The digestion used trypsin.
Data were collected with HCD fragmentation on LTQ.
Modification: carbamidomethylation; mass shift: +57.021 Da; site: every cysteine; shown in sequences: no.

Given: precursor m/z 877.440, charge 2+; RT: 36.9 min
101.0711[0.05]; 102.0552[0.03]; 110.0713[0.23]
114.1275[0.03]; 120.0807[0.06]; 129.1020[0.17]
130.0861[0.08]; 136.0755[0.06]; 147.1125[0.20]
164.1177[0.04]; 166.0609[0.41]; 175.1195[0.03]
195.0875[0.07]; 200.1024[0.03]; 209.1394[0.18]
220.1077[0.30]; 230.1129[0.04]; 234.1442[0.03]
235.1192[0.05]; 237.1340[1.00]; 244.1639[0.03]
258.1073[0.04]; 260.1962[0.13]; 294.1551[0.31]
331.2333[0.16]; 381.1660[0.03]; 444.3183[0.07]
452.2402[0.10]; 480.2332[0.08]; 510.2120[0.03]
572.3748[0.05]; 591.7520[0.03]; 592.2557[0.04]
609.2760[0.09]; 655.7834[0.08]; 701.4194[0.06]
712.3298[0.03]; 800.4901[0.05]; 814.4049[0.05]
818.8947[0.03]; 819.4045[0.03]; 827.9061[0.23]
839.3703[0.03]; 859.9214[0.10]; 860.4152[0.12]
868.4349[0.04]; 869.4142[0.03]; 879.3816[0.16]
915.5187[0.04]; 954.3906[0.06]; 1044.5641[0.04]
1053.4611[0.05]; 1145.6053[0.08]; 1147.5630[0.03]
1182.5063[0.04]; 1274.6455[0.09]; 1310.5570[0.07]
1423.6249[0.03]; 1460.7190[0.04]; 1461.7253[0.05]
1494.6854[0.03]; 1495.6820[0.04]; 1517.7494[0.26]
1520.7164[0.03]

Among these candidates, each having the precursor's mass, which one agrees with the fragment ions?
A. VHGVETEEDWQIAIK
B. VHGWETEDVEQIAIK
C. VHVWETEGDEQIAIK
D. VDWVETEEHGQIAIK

Option B. The b and y ions that match come to 17 for A, 27 for B, 17 for C and 13 for D.

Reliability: 0.99
Peaks accounted for:
101.0711,Imm-Q
102.0552,Imm-E
110.0713,Imm-H
129.1020,y1-18
130.0861,y1-17
147.1125,y1
195.0875,int. HG
209.1394,a2
230.1129,int. EQ-28
237.1340,b2
258.1073,int. EQ
260.1962,y2
294.1551,b3
331.2333,y3
381.1660,int. HGW
444.3183,y4
452.2402,a4
480.2332,b4
510.2120,int. HGWE
572.3748,y5
591.7520,b10^2
592.2557,b10^2+i
609.2760,b5
655.7834,b11^2
701.4194,y6
712.3298,b12^2
800.4901,y7
818.8947,y14-18^2
819.4045,y14-17^2
827.9061,y14^2
839.3703,b7
868.4349,precursor-18^2
915.5187,y8
954.3906,b8
1044.5641,y9
1053.4611,b9
1145.6053,y10
1182.5063,b10
1274.6455,y11
1310.5570,b11
1460.7190,y12
1461.7253,y12+i
1494.6854,b13
1495.6820,b13+i
1517.7494,y13